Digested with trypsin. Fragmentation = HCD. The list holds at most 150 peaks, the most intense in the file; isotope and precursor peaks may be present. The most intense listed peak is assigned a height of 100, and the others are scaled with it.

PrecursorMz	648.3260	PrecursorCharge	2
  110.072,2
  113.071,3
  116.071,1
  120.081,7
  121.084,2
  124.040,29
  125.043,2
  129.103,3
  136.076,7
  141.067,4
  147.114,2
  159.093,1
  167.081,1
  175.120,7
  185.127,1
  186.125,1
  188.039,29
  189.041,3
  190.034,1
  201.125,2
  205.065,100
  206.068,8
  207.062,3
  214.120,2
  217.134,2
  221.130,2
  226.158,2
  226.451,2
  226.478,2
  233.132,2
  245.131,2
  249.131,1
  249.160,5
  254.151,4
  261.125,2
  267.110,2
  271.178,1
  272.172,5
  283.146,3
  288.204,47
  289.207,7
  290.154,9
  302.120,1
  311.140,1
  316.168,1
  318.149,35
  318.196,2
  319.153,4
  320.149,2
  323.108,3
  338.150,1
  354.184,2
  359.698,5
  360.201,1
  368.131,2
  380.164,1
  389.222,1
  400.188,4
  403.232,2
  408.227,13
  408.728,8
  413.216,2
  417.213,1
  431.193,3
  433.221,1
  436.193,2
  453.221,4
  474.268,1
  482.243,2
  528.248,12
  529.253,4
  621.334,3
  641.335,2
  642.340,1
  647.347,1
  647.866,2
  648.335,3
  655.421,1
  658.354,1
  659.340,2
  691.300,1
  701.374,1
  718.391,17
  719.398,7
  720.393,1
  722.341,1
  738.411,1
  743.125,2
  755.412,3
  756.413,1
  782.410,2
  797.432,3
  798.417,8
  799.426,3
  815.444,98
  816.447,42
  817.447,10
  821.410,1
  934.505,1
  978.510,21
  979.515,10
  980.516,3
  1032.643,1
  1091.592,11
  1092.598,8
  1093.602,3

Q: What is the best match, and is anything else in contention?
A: GM(+15.99)IYPPFADIR
Confidence in the match: firm

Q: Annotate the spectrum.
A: 175.120 y1 | 288.204 y2 | 403.232 y3 | 474.268 y4 | 621.334 y5 | 718.391 y6 | 359.698 y6++ | 815.444 y7 | 408.227 y7++ | 978.510 y8 | 1091.592 y9 | 205.065 b2 | 318.149 b3 | 271.178 y2-NH3 | 797.432 y7-H2O | 798.417 y7-NH3 | 141.067 b2-CH4SO | 254.151 b3-CH4SO | 417.213 b4-CH4SO | 290.154 a3 | 217.134 int PF-CO | 233.132 int YP-CO | 245.131 int PF | 261.125 int YP | 316.168 int PFA | 431.193 int PFAD | 528.248 int PPFAD | 641.335 int PPFADI | 120.081 imm F | 136.076 imm Y | 121.084 imm F isotope | 206.068 b2 isotope | 289.207 y2 isotope | 319.153 b3 isotope | 360.201 y6++ isotope | 408.728 y7++ isotope | 529.253 int PPFAD isotope | 719.398 y6 isotope | 799.426 y7-NH3 isotope | 816.447 y7 isotope | 817.447 y7 2nd isotope | 979.515 y8 isotope | 980.516 y8 2nd isotope | 1092.598 y9 isotope | 1093.602 y9 2nd isotope

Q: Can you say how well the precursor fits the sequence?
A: The expected m/z is 648.3263, making the error -0.4 ppm.